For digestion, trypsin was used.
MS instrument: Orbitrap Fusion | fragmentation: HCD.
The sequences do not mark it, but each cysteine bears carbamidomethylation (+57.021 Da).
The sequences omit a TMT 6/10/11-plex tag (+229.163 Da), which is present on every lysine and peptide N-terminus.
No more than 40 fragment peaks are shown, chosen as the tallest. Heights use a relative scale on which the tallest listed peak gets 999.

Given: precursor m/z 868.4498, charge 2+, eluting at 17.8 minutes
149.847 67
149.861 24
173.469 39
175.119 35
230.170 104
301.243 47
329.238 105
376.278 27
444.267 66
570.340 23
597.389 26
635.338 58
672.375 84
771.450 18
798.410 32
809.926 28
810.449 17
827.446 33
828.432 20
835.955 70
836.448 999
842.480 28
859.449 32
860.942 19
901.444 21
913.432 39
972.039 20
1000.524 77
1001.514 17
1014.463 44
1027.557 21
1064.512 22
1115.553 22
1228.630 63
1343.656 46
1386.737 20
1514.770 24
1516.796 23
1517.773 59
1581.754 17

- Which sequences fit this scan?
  {"VDLDVAGQSNSVM[Oxidation]R": 0.99}

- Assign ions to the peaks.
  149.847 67 ?
149.861 24 ?
173.469 39 ?
175.119 35 y1
230.170 104 cleaved tag
301.243 47 a1
329.238 105 b1
376.278 27 ?
444.267 66 b2
570.340 23 ?
597.389 26 ?
635.338 58 ?
672.375 84 b4
771.450 18 b5
798.410 32 ?
809.926 28 ?
810.449 17 ?
827.446 33 ?
828.432 20 ?
835.955 70 ?
836.448 999 parent-CH4SO 2+
842.480 28 b6
859.449 32 parent-H2O 2+
860.942 19 ?
901.444 21 y9-CH4SO
913.432 39 ?
972.039 20 ?
1000.524 77 ?
1001.514 17 ?
1014.463 44 ?
1027.557 21 b8
1064.512 22 y10
1115.553 22 ?
1228.630 63 b10
1343.656 46 y13-CH4SO
1386.737 20 ?
1514.770 24 ?
1516.796 23 ?
1517.773 59 ?
1581.754 17 ?

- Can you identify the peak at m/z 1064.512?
  The ion at m/z 1064.512 is y10, corresponding to the last 10 residues (VAGQSNSVMR), charge 1+.